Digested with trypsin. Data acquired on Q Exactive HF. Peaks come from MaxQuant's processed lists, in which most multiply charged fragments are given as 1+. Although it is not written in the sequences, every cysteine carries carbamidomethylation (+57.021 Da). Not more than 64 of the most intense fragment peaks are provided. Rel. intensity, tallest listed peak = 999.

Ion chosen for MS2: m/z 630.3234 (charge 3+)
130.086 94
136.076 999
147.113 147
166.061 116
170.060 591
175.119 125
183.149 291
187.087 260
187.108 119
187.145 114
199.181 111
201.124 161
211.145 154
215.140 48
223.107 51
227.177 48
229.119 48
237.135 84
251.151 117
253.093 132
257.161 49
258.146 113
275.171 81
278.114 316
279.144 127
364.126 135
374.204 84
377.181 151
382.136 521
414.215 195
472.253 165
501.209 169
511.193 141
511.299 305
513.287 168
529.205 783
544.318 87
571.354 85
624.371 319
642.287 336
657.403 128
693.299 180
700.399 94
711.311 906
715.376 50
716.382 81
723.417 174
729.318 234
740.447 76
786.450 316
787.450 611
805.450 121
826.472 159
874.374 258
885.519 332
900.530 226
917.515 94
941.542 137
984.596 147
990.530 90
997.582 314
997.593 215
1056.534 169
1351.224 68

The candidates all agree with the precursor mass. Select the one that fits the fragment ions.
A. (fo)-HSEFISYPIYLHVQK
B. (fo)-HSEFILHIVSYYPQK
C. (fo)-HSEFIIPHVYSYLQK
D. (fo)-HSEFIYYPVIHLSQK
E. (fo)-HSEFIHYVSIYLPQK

Pick A, (fo)-HSEFISYPIYLHVQK. Matched ions (b and y): 12 for A, 7 for B, 7 for C, 7 for D and 7 for E.

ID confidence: 0.90
Interpreted peaks:
130.086 → y_1-NH3
136.076 → imm(Y)
147.113 → y_1
166.061 → b_1
183.149 → int. PI-CO
201.124 → int. IS
211.145 → int. PI
237.135 → int. HV
251.151 → int. LH
253.093 → b_2
257.161 → y_2-H2O
258.146 → y_2-NH3
275.171 → y_2
364.126 → b_3-H2O
374.204 → int. YPI
382.136 → b_3
414.215 → int. YLH
501.209 → a_4
511.193 → b_4-H2O
511.299 → y_4
529.205 → b_4
642.287 → b_5
711.311 → b_6-H2O
723.417 → int. PIYLHV
729.318 → b_6
787.450 → y_6
874.374 → b_7-H2O
900.530 → y_7
997.582 → y_8